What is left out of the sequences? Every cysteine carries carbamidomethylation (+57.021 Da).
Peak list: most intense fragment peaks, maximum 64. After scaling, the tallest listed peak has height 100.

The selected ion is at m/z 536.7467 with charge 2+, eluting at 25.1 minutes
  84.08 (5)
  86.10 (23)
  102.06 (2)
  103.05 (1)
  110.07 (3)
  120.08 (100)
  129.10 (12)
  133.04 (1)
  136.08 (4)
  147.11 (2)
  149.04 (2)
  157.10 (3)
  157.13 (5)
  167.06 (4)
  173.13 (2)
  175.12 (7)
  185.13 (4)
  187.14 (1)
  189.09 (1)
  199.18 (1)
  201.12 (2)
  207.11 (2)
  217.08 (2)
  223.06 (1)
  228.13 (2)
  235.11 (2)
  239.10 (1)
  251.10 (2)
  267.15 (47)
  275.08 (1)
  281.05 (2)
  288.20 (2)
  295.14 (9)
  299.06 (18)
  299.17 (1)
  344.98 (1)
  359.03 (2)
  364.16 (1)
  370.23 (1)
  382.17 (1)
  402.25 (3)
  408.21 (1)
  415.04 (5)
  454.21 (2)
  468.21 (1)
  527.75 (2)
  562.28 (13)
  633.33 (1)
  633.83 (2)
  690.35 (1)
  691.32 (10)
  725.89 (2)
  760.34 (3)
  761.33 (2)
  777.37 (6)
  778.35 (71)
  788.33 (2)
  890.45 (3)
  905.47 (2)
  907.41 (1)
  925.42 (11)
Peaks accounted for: 175.12 = y1 +R, 288.20 = y2 +I, 402.25 = y3 +N, 562.28 = y4 +C, 691.32 = y5 +E, 778.35 = y6 +S, 925.42 = y7 +F, 295.14 = b2 +FF, 382.17 = b3 +S, 760.34 = y6-H2O, 761.33 = y6-NH3, 907.41 = y7-H2O, 454.21 = y7-H2O++, 364.16 = b3-H2O, 267.15 = a2, 527.75 = prec-H2O++, 189.09 = int SE-CO, 207.11 = int FS-CO, 217.08 = int SE, 228.13 = int NI, 235.11 = int FS, 275.08 = int CN, 86.10 = imm. L/I, 102.06 = imm. E, 120.08 = imm. F, 133.04 = imm. C(cam)
Putative peptide: FFSECNIR
Probability correct: 0.99
Other contenders: n/a
PTMs: only the fixed ones
Chemical formula: C47H69N13O14S
Precursor error: -1.8 ppm
Explained intensity: 75%
Source protein: RRM domain-containing protein (NEZAVI_LOCUS13566, A0A9P0HPG4)
Location: 30-37
Stretches of unproven order: none

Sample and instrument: Material from Nezara viridula was analysed. Conditions of this sample: material: salivary glands; sex and stage: mature female; extract: soluble protein extract, trypsin digest. Digest: trypsin. Spectra from Q Exactive Plus.